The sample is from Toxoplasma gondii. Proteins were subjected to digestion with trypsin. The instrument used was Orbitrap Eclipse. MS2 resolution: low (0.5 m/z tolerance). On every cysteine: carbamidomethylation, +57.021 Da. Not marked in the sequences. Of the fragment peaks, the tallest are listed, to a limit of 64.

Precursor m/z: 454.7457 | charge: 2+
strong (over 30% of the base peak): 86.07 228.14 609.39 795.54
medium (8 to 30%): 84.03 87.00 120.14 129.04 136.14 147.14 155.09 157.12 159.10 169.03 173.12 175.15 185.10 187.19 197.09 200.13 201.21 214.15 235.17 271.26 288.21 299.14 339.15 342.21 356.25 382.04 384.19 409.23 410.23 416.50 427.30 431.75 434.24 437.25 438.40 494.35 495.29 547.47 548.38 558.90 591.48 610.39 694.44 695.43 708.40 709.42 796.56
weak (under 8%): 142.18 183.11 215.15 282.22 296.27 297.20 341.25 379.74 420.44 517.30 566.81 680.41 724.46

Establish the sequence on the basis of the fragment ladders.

Precursor m/z 454.7457, charge 2+, neutral mass 907.477 Da.

Stepping through the y ions from the C-terminus, beginning from water plus a proton (19.018):
y1 175.15: +156.13 = R
y ion 494.35: +319.20 = a gap that could be R + Y
y ion 609.39: +115.04 = D
y ion 708.40: +99.01 = V
y ion 795.54: +87.14 = S
What remains between the final y ion and the whole peptide (MH+)? 112.94 = L/I

So far the sequence reads LSVD[319.20 Da]R, with masses in place of the unread parts. Each L may be isoleucine.

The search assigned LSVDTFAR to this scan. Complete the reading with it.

TFA accounts for the 319.20 gap (calc. 319.153).
Peptide mass: 907.476 Da (calculated).

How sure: high
Fragment matches:
imm(F)	120.14
a2	173.12
y1	175.15
b2-H2O	183.11
b2	201.21
y2-H2O	228.14
b3-H2O	282.22
y5-H2O++	296.27
y4	494.35
y4 M+1	495.29
y5	609.39
y5 M+1	610.39
y6	708.40
y6 M+1	709.42
y7	795.54
y7 M+1	796.56